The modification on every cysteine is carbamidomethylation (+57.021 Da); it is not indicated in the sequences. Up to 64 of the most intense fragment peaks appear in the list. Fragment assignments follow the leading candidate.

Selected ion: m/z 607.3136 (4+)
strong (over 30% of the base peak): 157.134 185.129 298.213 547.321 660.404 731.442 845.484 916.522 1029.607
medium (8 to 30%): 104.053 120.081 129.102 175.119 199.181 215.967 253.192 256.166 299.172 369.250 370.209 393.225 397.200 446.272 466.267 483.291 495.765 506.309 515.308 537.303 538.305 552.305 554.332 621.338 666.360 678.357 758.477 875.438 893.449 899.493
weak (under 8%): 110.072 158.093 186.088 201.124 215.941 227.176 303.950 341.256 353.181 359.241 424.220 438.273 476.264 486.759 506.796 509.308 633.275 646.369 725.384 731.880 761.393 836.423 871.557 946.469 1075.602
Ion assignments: y6 at 678.36, b12++ at 666.36, y9 at 893.45, y1 at 175.12, y3 at 393.23, immonium M at 104.05, y4 at 506.31, immonium F at 120.08, internal PLPGT at 466.27, y9-H2O at 875.44, b10++ at 552.31, b3 at 397.20, b9++ at 495.77, y5 at 621.34, immonium H at 110.07, b13++ at 731.88, y10-H2O at 946.47, b9-H2O++ at 486.76, y7-H2O at 761.39, internal AGG at 186.09, y1-NH3 at 158.09, y8 at 836.42
Interpretation: KMHPLPGTQLLDMAGGTGDIAFR
Match confidence: confident
Molecular formula: C106H172N30O31S2
Precursor mass error: +0.3 ppm
Explained intensity: 23%
Bond coverage: 12 of 22
Precursor neutral mass: 2425.225 Da
Order not fixed by the main ion series: K1-H3, P4-Q9, L11-D12, G16-T17, A21-F22
Another precursor seems to contribute: ALLANALTSALR [z=2] - b2 at 185.13, b3 at 298.21, y3 at 359.24, b4 at 369.25, y4 at 446.27, b5 at 483.29, y5 at 547.32, b6 at 554.33, y6 at 660.40, y7 at 731.44, y8 at 845.48, y9 at 916.52, y10 at 1029.61

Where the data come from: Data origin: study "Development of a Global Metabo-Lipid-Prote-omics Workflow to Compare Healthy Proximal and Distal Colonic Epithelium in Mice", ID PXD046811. Organism: Mus musculus. The sample: genotype: wild type; health: healthy. The peptides come from proteins digested with trypsin. Tandem mass spectra were obtained on Q Exactive HF-X by means of HCD fragmentation.